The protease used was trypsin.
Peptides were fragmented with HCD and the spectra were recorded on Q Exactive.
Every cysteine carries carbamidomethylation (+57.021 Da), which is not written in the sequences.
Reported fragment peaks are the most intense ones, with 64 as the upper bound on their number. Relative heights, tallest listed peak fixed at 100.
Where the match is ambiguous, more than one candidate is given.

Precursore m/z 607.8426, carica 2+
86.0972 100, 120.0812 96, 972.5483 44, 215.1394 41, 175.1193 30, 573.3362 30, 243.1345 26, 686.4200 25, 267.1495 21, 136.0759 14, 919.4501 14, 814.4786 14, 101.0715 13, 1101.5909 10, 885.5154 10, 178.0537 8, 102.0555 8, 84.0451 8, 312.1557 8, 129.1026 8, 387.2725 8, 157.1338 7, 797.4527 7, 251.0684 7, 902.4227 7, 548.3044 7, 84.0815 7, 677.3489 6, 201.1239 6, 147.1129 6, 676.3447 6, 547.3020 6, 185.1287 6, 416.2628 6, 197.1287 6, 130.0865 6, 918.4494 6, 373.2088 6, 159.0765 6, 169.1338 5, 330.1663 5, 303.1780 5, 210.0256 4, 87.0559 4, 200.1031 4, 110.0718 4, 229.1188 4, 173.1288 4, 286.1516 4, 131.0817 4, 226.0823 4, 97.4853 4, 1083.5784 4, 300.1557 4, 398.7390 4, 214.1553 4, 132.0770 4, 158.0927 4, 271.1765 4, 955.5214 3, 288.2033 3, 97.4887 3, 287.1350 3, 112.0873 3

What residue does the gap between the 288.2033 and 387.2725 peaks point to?
A residue mass of 99.0684, that of valine (V), matches the observed gap of 99.0692.

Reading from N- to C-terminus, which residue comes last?
Arginine, written R.

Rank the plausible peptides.
IESAQLGEVLR
Confidence in the match: 0.99

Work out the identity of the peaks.
84.0451 imm(E-H2O), 86.0972 imm(L/I), 101.0715 imm(Q), 102.0555 imm(E), 112.0873 imm(R-NH3), 131.0817 int(SA-CO), 158.0927 y1-NH3, 159.0765 int(SA), 175.1193 y1, 200.1031 int(AQ), 201.1239 int(EV-CO), 215.1394 a2, 229.1188 int(EV), 243.1345 b2, 271.1765 y2-NH3, 287.1350 int(SAQ), 288.2033 y2, 300.1557 int(LGE), 312.1557 b3-H2O, 330.1663 b3, 387.2725 y3, 398.7390 y7-H2O^2+, 573.3362 y5, 686.4200 y6, 797.4527 y7-NH3, 814.4786 y7, 885.5154 y8, 955.5214 y9-NH3, 972.5483 y9, 1083.5784 y10-H2O, 1101.5909 y10

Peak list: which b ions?
b2 and b3.

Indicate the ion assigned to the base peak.
That peak, m/z 86.0972, is imm(L/I): the immonium ion of leucine or isoleucine.

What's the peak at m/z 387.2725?
m/z 387.2725 represents y3, namely the last 3 residues (VLR), charge 1+.

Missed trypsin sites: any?
No, none.